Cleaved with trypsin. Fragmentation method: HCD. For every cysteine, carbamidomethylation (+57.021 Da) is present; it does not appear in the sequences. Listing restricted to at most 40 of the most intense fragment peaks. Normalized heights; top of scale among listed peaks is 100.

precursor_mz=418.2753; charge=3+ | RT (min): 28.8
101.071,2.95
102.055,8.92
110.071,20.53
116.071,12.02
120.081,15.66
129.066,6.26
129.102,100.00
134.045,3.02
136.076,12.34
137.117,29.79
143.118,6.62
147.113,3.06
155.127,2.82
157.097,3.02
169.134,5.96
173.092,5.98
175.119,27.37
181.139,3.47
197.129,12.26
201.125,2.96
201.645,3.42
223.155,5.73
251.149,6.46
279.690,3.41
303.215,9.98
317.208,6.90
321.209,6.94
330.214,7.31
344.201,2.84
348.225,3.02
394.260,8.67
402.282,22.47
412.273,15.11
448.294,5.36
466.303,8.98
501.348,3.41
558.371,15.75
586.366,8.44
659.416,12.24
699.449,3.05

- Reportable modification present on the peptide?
  Yes, cyclisation to pyroglutamate on the N-terminus.

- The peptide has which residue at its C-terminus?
  R, that is, arginine.

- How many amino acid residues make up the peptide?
  Peptide length = 11 residues.

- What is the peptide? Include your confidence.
  [Gln->pyro-Glu]-QIKIKTGVVKR (99%)

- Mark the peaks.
  101.071 → imm Q
175.119 → y1+
197.129 → a2+
201.645 → y3++
279.690 → y5++
303.215 → y2+
321.209 → y6-H2O++
330.214 → y6++
348.225 → b6++
394.260 → y7++
402.282 → y3+
412.273 → precursor-H2O+++
448.294 → b4-H2O+
466.303 → b4+
501.348 → y4+
558.371 → y5+
659.416 → y6+

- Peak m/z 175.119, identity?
  The ion y1+ accounts for m/z 175.119: the last residue (R), charge 1+.

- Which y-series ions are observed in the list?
  y1, y2, y3, y4, y5, y6 and y7.

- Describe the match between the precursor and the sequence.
  Using the theoretical m/z of 418.2748, one obtains an error of +1.1 ppm.